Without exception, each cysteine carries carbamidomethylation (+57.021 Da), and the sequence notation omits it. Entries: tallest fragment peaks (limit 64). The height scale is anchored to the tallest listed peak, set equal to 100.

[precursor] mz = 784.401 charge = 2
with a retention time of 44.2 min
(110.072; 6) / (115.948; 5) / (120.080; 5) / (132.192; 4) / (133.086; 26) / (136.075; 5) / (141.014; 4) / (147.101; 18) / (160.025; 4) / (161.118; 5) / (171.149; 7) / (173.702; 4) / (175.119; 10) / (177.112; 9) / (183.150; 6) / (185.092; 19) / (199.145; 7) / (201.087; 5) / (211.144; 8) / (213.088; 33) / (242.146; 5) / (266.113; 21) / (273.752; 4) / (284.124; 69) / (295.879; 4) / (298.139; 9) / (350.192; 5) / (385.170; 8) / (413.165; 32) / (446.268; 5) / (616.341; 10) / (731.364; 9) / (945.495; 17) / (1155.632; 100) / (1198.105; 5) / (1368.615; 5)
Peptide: DPAEPLTLDQIAER - 0.99
Elemental formula: C67H110N18O25
Calculated mass: 1566.7890 Da
Explained intensity: 71%
Backbone bonds with an ion: 7 of 13
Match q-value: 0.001
Neutral mass: 1566.787 Da
Identified fragments:
(110.072; 6) = none / (115.948; 5) = none / (120.080; 5) = none / (132.192; 4) = none / (133.086; 26) = none / (136.075; 5) = none / (141.014; 4) = none / (147.101; 18) = none / (160.025; 4) = none / (161.118; 5) = none / (171.149; 7) = none / (173.702; 4) = none / (175.119; 10) = y1 / (177.112; 9) = none / (183.150; 6) = int. PL-CO / (185.092; 19) = a2 / (199.145; 7) = none / (201.087; 5) = int. AE / (211.144; 8) = int. PL / (213.088; 33) = b2 / (242.146; 5) = none / (266.113; 21) = b3-H2O / (273.752; 4) = none / (284.124; 69) = b3 / (295.879; 4) = none / (298.139; 9) = int. PAE / (350.192; 5) = none / (385.170; 8) = a4 / (413.165; 32) = b4 / (446.268; 5) = none / (616.341; 10) = y5 / (731.364; 9) = y6 / (945.495; 17) = y8 / (1155.632; 100) = y10 / (1198.105; 5) = none / (1368.615; 5) = none

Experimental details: The biological source of the sample is Oryza sativa. Experimental condition: material: etiolated seedlings; treatment: ethylene; dose: 10 μL/L; time: 8 h ethylene, 2-day-old seedlings; extract: GFP-Trap immunoprecipitation. Digestion was done with trypsin. Spectra from Q Exactive.